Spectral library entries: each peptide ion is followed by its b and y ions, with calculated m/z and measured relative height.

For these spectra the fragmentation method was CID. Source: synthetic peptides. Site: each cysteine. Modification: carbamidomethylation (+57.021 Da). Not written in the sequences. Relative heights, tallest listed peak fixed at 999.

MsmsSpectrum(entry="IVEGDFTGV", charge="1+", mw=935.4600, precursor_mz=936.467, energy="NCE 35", peakList={276.155: (10, "y3"), 342.202: (10, "b3"), 399.224: (50, "b4"), 423.224: (60, "y4"), 514.251: (440, "b5"), 538.251: (50, "y5"), 595.272: (180, "y6"), 661.319: (739, "b6"), 724.315: (889, "y7"), 762.367: (999, "b7"), 819.388: (759, "b8"), 823.383: (40, "y8")})

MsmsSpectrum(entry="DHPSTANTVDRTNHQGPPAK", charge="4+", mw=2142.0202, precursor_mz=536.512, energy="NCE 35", peakList={235.142: (76, "y5^2"), 253.093: (424, "b2"), 299.171: (30, "y6^2"), 367.701: (15, "y7^2"), 369.200: (45, "y10^3"), 412.255: (61, "y4"), 440.565: (30, "y12^3"), 469.277: (197, "y5"), 470.552: (45, "b13^3"), 474.248: (61, "y13^3"), 512.262: (91, "y14^3"), 516.238: (136, "b14^3"), 519.728: (106, "b10^2"), 553.297: (45, "y10^2"), 558.924: (136, "b15^3"), 577.931: (45, "b16^3"), 597.336: (61, "y6"), 598.634: (91, "y17^3"), 609.263: (30, "b6"), 610.810: (121, "y11^2"), 630.985: (999, "y18^3"), 648.302: (30, "b12^2"), 660.344: (303, "y12^2"), 666.312: (212, "b19^3"), 705.324: (76, "b13^2"), 710.868: (106, "y13^2"), 723.306: (30, "b7"), 767.890: (61, "y14^2"), 773.853: (61, "b14^2"), 803.408: (30, "y15^2"), 853.932: (61, "y16^2"), 897.448: (30, "y17^2")})

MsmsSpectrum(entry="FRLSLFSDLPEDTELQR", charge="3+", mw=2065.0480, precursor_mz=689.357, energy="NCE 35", peakList={303.178: (30, "y2"), 304.177: (10, "b2"), 381.193: (10, "y6^2"), 416.262: (70, "y3"), 417.261: (20, "b3"), 445.714: (10, "y7^2"), 483.756: (130, "b8^2"), 494.241: (999, "y8^2"), 540.298: (440, "b9^2"), 545.304: (40, "y4"), 550.783: (70, "y9^2"), 588.824: (50, "b10^2"), 608.296: (10, "y10^2"), 617.377: (40, "b5"), 646.352: (60, "y5"), 651.812: (30, "y11^2"), 653.346: (80, "b11^2"), 710.859: (60, "b12^2"), 761.379: (130, "y6"), 764.445: (30, "b6"), 825.904: (120, "b14^2"), 851.477: (30, "b7"), 881.947: (50, "y15^2"), 882.446: (110, "b15^2"), 890.421: (70, "y7"), 946.475: (150, "b16^2"), 966.504: (150, "b8"), 987.474: (579, "y8"), 1079.588: (460, "b9")})

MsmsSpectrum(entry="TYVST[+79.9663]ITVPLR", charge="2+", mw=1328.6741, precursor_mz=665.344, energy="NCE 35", peakList={265.118: (210, "b2"), 288.203: (20, "y2"), 293.190: (10, "y5^2"), 364.187: (180, "b3"), 385.256: (999, "y3"), 440.239: (20, "y7^2"), 451.219: (60, "b4"), 483.755: (10, "y8^2"), 484.324: (150, "y4"), 533.289: (230, "y9^2"), 614.820: (20, "y10^2"), 632.233: (50, "b5"), 745.317: (60, "b6"), 846.365: (30, "b7"), 879.470: (100, "y7"), 945.433: (220, "b8"), 966.502: (410, "y8"), 1065.570: (160, "y9"), 1155.570: (20, "b10")})

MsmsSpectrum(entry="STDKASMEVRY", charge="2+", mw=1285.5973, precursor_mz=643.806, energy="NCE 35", peakList={304.114: (50, "b3"), 338.182: (100, "y2"), 349.171: (180, "y5^2"), 361.163: (30, "b7^2"), 392.687: (10, "y6^2"), 425.684: (20, "b8^2"), 432.209: (110, "b4"), 437.251: (539, "y3"), 492.253: (310, "y8^2"), 503.246: (260, "b5"), 549.766: (280, "y9^2"), 553.269: (330, "b10^2"), 566.293: (180, "y4"), 590.278: (70, "b6"), 600.290: (140, "y10^2"), 697.334: (150, "y5"), 721.319: (60, "b7"), 784.366: (999, "y6"), 850.361: (240, "b8"), 855.403: (869, "y7"), 949.430: (50, "b9"), 983.498: (40, "y8"), 1098.525: (80, "y9"), 1105.531: (10, "b10")})

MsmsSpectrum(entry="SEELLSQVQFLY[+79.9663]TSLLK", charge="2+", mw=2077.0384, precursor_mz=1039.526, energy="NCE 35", peakList={346.124: (70, "b3"), 373.281: (30, "y3"), 459.209: (110, "b4"), 460.313: (80, "y4"), 561.361: (170, "y5"), 572.293: (250, "b5"), 646.339: (20, "y10^2"), 659.325: (80, "b6"), 710.368: (40, "y11^2"), 753.884: (50, "y12^2"), 787.383: (150, "b7"), 804.390: (659, "y6"), 810.426: (100, "y13^2"), 866.968: (220, "y14^2"), 886.452: (569, "b8"), 917.474: (340, "y7"), 931.489: (100, "y15^2"), 996.010: (120, "y16^2"), 1014.510: (220, "b9"), 1064.543: (679, "y8"), 1161.579: (160, "b10"), 1192.601: (220, "y9"), 1274.663: (260, "b11"), 1291.670: (649, "y10"), 1419.728: (80, "y11"), 1506.760: (999, "y12"), 1517.692: (140, "b12"), 1618.740: (40, "b13"), 1619.844: (190, "y13"), 1705.772: (10, "b14"), 1818.856: (50, "b15"), 1931.940: (20, "b16")})

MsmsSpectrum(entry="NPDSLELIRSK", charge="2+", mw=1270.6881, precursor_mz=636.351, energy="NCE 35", peakList={212.103: (60, "b2"), 234.145: (60, "y2"), 308.711: (120, "y5^2"), 327.130: (60, "b3"), 373.232: (40, "y6^2"), 390.246: (360, "y3"), 414.162: (90, "b4"), 429.774: (50, "y7^2"), 473.290: (170, "y8^2"), 503.330: (280, "y4"), 519.783: (60, "b9^2"), 527.246: (80, "b5"), 530.803: (679, "y9^2"), 563.299: (130, "b10^2"), 579.330: (999, "y10^2"), 616.414: (360, "y5"), 656.289: (100, "b6"), 745.457: (410, "y6"), 769.373: (110, "b7"), 858.541: (180, "y7"), 882.457: (100, "b8"), 945.573: (440, "y8"), 1038.558: (110, "b9"), 1060.600: (130, "y9"), 1125.590: (60, "b10"), 1157.652: (10, "y10")})

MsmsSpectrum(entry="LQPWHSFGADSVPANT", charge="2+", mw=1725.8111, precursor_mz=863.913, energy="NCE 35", peakList={402.198: (500, "y4"), 501.267: (20, "y5"), 662.341: (20, "b5"), 663.317: (10, "b12^2"), 703.326: (10, "y7"), 711.844: (20, "b13^2"), 743.341: (200, "y14^2"), 747.362: (30, "b14^2"), 749.373: (10, "b6"), 804.384: (70, "b15^2"), 831.384: (20, "y9"), 896.441: (30, "b7"), 953.463: (10, "b8"), 1024.500: (50, "b9"), 1065.485: (10, "y11"), 1139.527: (50, "b10"), 1202.544: (10, "y12"), 1226.559: (30, "b11"), 1325.627: (999, "b12"), 1485.676: (80, "y14"), 1493.717: (10, "b14")})

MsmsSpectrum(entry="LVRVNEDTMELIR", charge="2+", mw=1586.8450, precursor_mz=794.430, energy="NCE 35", peakList={288.203: (10, "y2"), 369.261: (50, "b3"), 401.287: (130, "y3"), 529.769: (20, "b9^2"), 530.330: (40, "y4"), 582.372: (40, "b5"), 594.290: (40, "b10^2"), 650.832: (30, "b11^2"), 661.370: (50, "y5"), 688.354: (70, "y11^2"), 707.374: (20, "b12^2"), 711.415: (150, "b6"), 737.888: (70, "y12^2"), 762.418: (999, "y6"), 826.442: (809, "b7"), 877.445: (190, "y7"), 927.489: (30, "b8"), 1006.487: (70, "y8"), 1058.530: (50, "b9"), 1120.530: (180, "y9"), 1187.573: (300, "b10"), 1219.599: (190, "y10"), 1300.657: (110, "b11"), 1413.741: (160, "b12")})